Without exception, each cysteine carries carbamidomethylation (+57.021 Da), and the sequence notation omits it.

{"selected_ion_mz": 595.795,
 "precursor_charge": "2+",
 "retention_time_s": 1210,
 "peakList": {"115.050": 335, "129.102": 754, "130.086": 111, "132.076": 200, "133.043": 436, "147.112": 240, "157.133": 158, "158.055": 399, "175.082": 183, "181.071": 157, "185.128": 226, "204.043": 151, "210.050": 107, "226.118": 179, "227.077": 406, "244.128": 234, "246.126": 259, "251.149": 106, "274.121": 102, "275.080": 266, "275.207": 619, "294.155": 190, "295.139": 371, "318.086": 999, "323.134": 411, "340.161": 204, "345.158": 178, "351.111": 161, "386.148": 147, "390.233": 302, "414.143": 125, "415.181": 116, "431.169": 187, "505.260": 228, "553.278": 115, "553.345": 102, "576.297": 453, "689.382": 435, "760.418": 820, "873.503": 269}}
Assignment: (+43.01)-NCLALADDKK 99%
Modifications: carbamylation on the N-terminus
Theoretical neutral mass: 1189.5761 Da
Matched intensity: 67%
Protein match: Core histone macro-H2A.1 (MACROH2A1, O75367)
Residues: 293-302
Neutral mass: 1189.575 Da
Annotation: {"129.102": "y1-H2O", "130.086": "y1-NH3", "133.043": "imm. C(cam)", "147.112": "y1", "157.133": "internal-LA-CO", "158.055": "b1", "185.128": "internal-LA", "244.128": "internal-DK", "246.126": "internal-CL-CO", "274.121": "internal-CL", "275.207": "y2", "318.086": "b2", "345.158": "internal-CLA", "390.233": "y3", "414.143": "b3-NH3", "415.181": "internal-LADD", "431.169": "b3", "505.260": "y4", "576.297": "y5", "689.382": "y6", "760.418": "y7", "873.503": "y8"}

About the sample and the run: organism=Homo sapiens. Sample conditions: clinical group: histologically normal; time: adult; material: CD4+ T cells; extract: basic reversed-phase peptide fractionation; method: basic reversed-phase fractionation, LTQ Orbitrap Velos; fraction: 23. Digestion was done with trypsin. Acquired with HCD fragmentation.